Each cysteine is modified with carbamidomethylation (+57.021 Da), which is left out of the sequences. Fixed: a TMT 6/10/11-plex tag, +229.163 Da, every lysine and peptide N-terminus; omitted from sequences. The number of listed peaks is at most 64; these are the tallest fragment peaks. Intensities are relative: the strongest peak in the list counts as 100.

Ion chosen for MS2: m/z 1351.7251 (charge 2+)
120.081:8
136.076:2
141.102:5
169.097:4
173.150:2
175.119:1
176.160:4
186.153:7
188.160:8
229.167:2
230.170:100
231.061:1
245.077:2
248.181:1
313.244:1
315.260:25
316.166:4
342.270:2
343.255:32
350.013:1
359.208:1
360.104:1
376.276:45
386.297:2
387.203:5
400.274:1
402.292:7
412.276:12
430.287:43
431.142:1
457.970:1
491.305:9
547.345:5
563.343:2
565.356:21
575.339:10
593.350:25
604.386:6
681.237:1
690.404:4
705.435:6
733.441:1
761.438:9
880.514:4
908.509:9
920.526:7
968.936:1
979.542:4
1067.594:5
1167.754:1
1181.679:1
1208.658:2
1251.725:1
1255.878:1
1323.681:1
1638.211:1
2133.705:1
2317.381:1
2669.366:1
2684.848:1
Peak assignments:
376.276: y1
491.305: y2
604.386: y3
705.435: y4
920.526: y6
1067.594: y7
1251.725: y9
343.255: b1
430.287: b2
593.350: b3
690.404: b4
761.438: b5
908.509: b6
979.542: b7
412.276: b2-18
575.339: b3-18
315.260: a1
402.292: a2
565.356: a3
733.441: a5
880.514: a6
141.102: internal-PA-28
169.097: internal-PA
231.061: internal-DD
245.077: internal-DE
316.166: internal-PAF
360.104: internal-DDE
387.203: internal-PAFA
431.142: internal-DDEA
120.081: F immonium
136.076: Y immonium
230.170: cleaved tag
Top candidate: ISYPAFALDDEALFSQTLDK
Reliability: 99%
Mods: only the fixed ones | Mass error: +3.7 ppm | Cleavages seen: 14 of 19 | Protein: Phosphorylase b kinase regulatory subunit beta (Phkb, Q7TSH2) | Organism: Mus musculus | Order not shown by the fragments: L8-E11, A12-L13, S15-Q16

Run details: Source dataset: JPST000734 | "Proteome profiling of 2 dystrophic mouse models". The sample was taken from Mus musculus. Recorded for this sample: strain: C57BL/6 background; material: tibialis anterior muscle; health: mixed: healthy and Duchenne muscular dystrophy models; time: 80 weeks of age; multiplexed genotypes: wild type, mdx, mdx52 (3 mice each); fraction: IEF fraction 12. Protease used: trypsin. MS2 spectra: HCD, acquired on Q Exactive.